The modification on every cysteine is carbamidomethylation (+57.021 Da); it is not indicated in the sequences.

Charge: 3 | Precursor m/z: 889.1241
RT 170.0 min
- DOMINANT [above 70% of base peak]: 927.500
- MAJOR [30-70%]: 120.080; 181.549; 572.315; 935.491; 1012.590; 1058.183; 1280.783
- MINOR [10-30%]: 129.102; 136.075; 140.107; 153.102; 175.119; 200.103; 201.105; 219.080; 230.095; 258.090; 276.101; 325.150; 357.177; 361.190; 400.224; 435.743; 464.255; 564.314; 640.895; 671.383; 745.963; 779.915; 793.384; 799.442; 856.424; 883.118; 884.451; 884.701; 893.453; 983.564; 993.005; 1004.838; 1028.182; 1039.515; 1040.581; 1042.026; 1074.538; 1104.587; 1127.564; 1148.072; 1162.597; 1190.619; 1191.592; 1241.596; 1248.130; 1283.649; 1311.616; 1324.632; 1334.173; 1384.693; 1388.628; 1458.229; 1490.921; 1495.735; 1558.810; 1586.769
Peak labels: {"120.080": "imm(F)", "175.119": "y1", "200.103": "b2", "1495.735": "y12", "1311.616": "y11", "1042.026": "y17++", "883.118": "p-H2O+++", "1162.597": "y20++", "325.150": "b4-NH3"}
Top candidate: QAAAAGIFLNNVK(+56.03)FTHAFSSDLMR [low]

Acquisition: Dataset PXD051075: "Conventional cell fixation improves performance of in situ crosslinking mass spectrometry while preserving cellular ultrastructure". The study covers Escherichia coli and Homo sapiens. Proteins were proteolysed with trypsin. Run on Orbitrap Eclipse, fragmented with HCD.